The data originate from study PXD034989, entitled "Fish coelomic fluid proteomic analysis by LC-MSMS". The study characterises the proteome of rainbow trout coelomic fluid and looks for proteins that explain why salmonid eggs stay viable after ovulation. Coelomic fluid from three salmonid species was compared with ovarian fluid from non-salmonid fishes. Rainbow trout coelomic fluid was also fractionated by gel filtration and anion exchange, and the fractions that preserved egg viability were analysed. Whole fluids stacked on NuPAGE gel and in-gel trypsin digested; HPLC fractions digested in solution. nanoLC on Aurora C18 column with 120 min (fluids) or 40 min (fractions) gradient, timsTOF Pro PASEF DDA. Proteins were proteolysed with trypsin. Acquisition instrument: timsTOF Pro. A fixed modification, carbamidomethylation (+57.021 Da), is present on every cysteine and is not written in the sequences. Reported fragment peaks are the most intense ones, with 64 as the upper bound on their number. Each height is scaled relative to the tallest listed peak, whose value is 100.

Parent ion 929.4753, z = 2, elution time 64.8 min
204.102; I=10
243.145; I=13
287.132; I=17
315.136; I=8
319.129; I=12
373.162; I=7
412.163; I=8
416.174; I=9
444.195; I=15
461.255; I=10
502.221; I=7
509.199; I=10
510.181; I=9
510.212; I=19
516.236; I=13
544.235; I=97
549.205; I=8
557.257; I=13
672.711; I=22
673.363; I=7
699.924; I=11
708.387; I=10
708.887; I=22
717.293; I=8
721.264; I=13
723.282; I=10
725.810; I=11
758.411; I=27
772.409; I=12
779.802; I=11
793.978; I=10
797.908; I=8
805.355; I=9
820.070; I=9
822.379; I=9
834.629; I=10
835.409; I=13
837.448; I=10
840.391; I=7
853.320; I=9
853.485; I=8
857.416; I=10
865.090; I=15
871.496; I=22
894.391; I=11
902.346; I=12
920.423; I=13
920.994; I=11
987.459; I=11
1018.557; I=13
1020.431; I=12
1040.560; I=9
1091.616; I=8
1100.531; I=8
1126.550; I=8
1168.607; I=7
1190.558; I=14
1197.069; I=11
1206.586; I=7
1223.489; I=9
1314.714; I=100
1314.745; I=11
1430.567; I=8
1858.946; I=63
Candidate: GEQQTPQAFLNQAVAGAK
Confidence: very likely, 90%
Modifications: none
Formula: C80H128N24O27
Calculated mass: 1856.9381 Da
Explained intensity: 36%
Backbone bonds with an ion: 6 of 17
Source protein: Phospholipase B1, membrane-associated (A0A8C9ZD99)
Order not shown by the fragments: G1-Q3, P6-A8, N11-K18
Marked peaks:
* 1314.714 = y13
* 544.235 = b5
* 758.411 = y8
* 871.496 = y9
* 287.132 = a3
* 1018.557 = y10
* 772.409 = y15++
* 987.459 = b9
* 708.387 = y14++
* 822.379 = b8-H2O
* 315.136 = b3
* 1100.531 = b10
* 840.391 = b8